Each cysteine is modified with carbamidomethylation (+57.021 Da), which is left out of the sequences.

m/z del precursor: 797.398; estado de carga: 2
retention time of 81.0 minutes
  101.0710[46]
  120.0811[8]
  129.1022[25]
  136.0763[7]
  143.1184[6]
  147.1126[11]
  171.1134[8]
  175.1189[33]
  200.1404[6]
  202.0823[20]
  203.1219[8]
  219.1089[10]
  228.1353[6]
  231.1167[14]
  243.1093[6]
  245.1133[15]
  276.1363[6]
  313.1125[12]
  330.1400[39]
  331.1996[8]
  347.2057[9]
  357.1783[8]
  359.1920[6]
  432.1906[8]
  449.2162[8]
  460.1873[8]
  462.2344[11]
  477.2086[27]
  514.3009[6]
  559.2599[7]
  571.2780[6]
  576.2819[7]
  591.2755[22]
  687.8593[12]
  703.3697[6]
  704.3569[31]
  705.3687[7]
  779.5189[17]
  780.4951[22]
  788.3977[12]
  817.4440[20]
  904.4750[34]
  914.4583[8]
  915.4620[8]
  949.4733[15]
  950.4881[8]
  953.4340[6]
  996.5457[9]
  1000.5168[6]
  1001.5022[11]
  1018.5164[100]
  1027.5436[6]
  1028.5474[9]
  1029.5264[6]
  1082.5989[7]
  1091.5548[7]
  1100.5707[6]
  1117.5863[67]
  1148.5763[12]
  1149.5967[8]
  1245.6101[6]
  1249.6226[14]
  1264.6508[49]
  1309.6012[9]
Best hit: SNQFVNSLLEDTAR
Assignment confidence: 99%
PTMs: none; Theoretical neutral mass: 1592.7794 Da; Backbone bonds with an ion: 11 of 13; Observed mass: 1592.781 Da; Order not fixed by the main ion series: S1-N2, T12-A13
Matched peaks:
mz,ion
101.0710,Q immonium
120.0811,F immonium
175.1189,y1
202.0823,b2
243.1093,int(NQ)
276.1363,int(QF)
313.1125,b3-NH3
330.1400,b3
347.2057,y3
449.2162,a4
460.1873,b4-NH3
462.2344,y4
477.2086,b4
559.2599,b5-NH3
576.2819,b5
591.2755,y5
687.8593,y12-H2O(2+)
704.3569,y6
788.3977,parent-H2O(2+)
817.4440,y7
904.4750,y8
1000.5168,y9-H2O
1001.5022,y9-NH3
1018.5164,y9
1100.5707,y10-NH3
1117.5863,y10
1264.6508,y11

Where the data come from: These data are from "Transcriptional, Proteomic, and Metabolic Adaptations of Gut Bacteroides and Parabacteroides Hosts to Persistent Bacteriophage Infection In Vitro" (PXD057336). Proteolytic enzyme: trypsin. Measured on Orbitrap Exploris 480 (HCD).